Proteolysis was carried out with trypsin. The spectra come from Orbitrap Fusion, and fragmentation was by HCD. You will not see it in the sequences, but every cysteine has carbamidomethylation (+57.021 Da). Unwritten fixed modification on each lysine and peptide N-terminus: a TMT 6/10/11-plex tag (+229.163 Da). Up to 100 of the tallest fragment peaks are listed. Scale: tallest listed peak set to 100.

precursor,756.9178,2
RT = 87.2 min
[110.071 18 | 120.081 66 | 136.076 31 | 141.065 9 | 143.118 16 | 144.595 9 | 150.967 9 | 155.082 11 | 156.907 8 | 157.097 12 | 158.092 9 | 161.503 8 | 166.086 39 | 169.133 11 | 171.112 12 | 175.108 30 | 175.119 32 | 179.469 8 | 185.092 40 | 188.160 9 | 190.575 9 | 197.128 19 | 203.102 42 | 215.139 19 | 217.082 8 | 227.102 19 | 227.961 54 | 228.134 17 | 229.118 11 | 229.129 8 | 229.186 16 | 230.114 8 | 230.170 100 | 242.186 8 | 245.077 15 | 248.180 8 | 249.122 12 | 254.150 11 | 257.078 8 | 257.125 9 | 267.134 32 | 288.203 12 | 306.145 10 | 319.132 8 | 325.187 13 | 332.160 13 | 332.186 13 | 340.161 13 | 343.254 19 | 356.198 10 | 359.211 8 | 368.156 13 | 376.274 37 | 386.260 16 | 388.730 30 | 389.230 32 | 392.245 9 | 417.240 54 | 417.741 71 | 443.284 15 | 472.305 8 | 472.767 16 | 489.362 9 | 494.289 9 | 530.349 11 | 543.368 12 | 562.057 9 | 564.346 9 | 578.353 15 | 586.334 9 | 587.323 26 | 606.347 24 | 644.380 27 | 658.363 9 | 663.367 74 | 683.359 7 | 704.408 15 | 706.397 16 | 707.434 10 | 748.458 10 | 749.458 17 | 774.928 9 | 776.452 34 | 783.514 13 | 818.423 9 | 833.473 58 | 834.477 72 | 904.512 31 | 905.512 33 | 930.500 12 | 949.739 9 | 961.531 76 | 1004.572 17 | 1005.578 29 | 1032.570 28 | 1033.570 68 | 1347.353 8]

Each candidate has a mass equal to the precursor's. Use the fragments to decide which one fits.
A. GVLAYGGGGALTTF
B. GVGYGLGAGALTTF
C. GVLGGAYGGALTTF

B fits best. The counts of b and y ions that match are 6 for A, 11 for B and 6 for C.

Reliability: 0.99
What each peak is: 120.081: F immonium | 136.076: Y immonium | 166.086: y1 | 228.134: internal-GLG | 230.170: whole tag | 249.122: y2-H2O | 257.125: internal-GAGA | 267.134: y2 | 386.260: b2 | 443.284: b3 | 578.353: a4 | 606.347: b4 | 663.367: b5 | 748.458: a6 | 776.452: b6 | 833.473: b7 | 904.512: b8 | 905.512: b8 M+1 | 961.531: b9 | 1004.572: a10 | 1032.570: b10